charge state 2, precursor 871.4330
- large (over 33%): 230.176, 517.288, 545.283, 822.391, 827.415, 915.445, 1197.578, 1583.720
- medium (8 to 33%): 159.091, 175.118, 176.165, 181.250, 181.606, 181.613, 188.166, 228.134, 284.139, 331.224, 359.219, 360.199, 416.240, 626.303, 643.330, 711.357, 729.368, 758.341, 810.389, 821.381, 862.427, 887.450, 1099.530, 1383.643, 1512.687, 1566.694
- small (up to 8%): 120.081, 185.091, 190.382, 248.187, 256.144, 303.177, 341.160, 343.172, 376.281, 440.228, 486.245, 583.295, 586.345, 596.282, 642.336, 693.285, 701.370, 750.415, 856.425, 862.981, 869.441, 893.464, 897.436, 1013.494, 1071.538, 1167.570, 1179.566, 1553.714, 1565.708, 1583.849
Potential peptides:
- (+229.16)-EGEPSWPSPWGAGR | 0.99
Elemental formula: C76[13C]4H113N20[15N]O23 | Intensity explained: 53% | Bonds covered: 9 of 13 | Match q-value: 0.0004 | Protein: Cysteine--tRNA ligase (cysS, Q8XCT9) | Location: 189-202 | Observed mass: 1740.851 Da | Order not shown by the fragments: G2-E3, P7-S8, P9-W10, A12-G13
Fragment matches:
1197.578	y11
545.283	b3
827.415	y8
517.288	a3
915.445	b6
887.450	a6
729.368	b5
1383.643	y13
175.118	y1
1099.530	b8
643.330	y6
626.303	y6-NH3
810.389	y8-NH3
862.427	prec-H2O^2
284.139	int. WP
360.199	y4
159.091	imm W
711.357	b5-H2O
1013.494	y9
642.336	b4
341.160	int. PWG
256.144	int. WP-CO
701.370	a5
1179.566	y11-H2O
185.091	int. PS
596.282	int. PSPWGA
897.436	b6-H2O
343.172	y4-NH3
303.177	y3

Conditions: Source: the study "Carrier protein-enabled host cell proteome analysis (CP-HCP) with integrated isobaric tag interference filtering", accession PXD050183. The sample derives from Escherichia coli. The protease here was trypsin. These are HCD spectra acquired on Orbitrap Fusion.